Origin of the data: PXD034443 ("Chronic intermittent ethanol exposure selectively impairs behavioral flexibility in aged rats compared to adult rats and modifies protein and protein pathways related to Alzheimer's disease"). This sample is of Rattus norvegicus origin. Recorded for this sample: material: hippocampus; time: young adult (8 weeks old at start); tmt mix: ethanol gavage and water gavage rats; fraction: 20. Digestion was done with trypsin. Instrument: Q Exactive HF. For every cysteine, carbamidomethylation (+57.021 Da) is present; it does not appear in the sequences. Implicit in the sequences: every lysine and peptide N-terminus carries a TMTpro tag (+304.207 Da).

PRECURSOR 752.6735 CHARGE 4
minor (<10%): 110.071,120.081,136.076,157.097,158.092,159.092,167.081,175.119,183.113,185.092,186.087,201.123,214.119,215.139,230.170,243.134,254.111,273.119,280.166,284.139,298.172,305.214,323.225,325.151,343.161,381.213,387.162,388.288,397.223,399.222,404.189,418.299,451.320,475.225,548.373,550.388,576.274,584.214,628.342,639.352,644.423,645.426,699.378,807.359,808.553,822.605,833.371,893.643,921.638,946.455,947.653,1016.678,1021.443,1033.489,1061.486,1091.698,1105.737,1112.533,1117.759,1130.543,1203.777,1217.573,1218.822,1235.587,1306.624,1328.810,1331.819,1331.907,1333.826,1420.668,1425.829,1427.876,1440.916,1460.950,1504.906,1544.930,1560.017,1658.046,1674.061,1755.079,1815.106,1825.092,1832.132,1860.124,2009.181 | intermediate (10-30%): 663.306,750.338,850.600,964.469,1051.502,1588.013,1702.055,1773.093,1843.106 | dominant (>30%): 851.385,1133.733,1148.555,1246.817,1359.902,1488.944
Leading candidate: LKPWLIEVNASPSLTSSTANDR
Confidence: confident, 99%
Lower-ranked matches: none in contention
Chemical formula: C121[13C]14H221N31[15N]4O41
Precursor mass error: +0.5 ppm
Protein: Polyglutamylase complex subunit TTLL1 (Ttll1, Q5PPI9)
Protein positions: 320-341
Order not fixed by the main ion series: N20-D21
Ions assigned: 1488.944 = b7+, 1246.817 = b5+, 1359.902 = b6+, 1148.555 = y11+, 1133.733 = b4+, 851.385 = y8+, 1588.013 = b8+, 1773.093 = b10+, 1702.055 = b9+, 850.600 = b2+, 750.338 = y7+, 1051.502 = y10+, 663.306 = y6+, 1843.106 = b11-NH3+, 964.469 = y9+, 175.119 = y1+, 1130.543 = y11-H2O+, 1235.587 = y12+, 1860.124 = b11+, 1218.822 = a5+, 1105.737 = a4+, 1460.950 = a7+, 185.092 = internal SP, 576.274 = y5+, 167.081 = internal SP-H2O, 157.097 = internal SP-CO, 418.299 = b1+, 1331.907 = a6+, 305.214 = whole tag, 475.225 = y4+, 186.087 = internal NA, 1033.489 = y10-H2O+, 1306.624 = y13+, 1420.668 = y14+, 214.119 = internal VN, 243.134 = internal IE, 1674.061 = a9+, 833.371 = y8-H2O+, 1832.132 = a11+, 1560.017 = a8+, 159.092 = Imm-W, 273.119 = y2-NH3+, 1217.573 = y12-H2O+, 399.222 = internal PSLT, 158.092 = y1-NH3+, 404.189 = y3+, 325.151 = internal EVN-H2O, 183.113 = internal SL-H2O, 284.139 = internal PW, 201.123 = internal SL, 1755.079 = b10-H2O+, 639.352 = internal PWLIE, 947.653 = b3+, 397.223 = internal PWL, 946.455 = y9-H2O+, 215.139 = internal LT, 343.161 = internal EVN, 822.605 = a2+, 387.162 = y3-NH3+